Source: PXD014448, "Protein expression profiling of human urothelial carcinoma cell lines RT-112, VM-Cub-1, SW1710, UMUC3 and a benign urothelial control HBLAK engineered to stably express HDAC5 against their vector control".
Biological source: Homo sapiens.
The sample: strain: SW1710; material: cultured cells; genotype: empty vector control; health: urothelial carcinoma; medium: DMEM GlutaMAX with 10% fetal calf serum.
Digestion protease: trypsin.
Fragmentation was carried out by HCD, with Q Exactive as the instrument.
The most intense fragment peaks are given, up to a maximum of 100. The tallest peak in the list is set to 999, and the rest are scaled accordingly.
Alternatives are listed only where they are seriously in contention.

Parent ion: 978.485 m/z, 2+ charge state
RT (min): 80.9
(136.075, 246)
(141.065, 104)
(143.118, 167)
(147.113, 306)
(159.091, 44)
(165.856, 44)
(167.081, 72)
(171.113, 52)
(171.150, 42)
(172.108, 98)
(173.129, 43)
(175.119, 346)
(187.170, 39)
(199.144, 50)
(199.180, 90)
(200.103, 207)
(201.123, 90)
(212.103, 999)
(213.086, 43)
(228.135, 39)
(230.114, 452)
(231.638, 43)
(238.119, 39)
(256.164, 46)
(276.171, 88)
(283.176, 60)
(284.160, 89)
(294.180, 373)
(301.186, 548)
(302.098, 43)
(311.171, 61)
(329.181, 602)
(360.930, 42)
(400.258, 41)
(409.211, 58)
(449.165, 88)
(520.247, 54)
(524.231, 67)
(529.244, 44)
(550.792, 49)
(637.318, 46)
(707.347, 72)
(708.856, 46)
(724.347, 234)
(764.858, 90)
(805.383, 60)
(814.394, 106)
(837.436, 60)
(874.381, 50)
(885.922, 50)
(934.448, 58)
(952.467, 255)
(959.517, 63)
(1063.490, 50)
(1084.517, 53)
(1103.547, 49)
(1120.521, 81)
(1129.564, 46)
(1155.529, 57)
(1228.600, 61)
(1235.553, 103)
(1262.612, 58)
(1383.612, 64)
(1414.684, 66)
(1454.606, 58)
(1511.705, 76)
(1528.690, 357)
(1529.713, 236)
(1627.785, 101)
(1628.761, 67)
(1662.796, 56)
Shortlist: {"GTAVVN(+0.98)GEFKDLSLDDFK": "50%", "anything else": "50%"}
Neutral mass: 1954.955 Da
Assigned peaks:
b2-H2O 141.065
int. AV-CO 143.118
y1 147.113
int. AV 171.113
int. VV-CO 171.150
int. LS-CO 173.129
int. VV 199.144
int. LS 201.123
b3-H2O 212.103
b3 230.114
y2-H2O 276.171
y2 294.180
a4 301.186
int. N(+0.98)GE 302.098
b4-H2O 311.171
b4 329.181
y3 409.211
int. N(+0.98)GEF 449.165
y4 524.231
y5 637.318
y12²⁺ 707.347
y6 724.347
y13²⁺ 764.858
y14-H2O²⁺ 805.383
y14²⁺ 814.394
y7 837.436
y8-H2O 934.448
y8 952.467
y13-NH3 1511.705
y13 1528.690
y14 1627.785
b16 1662.796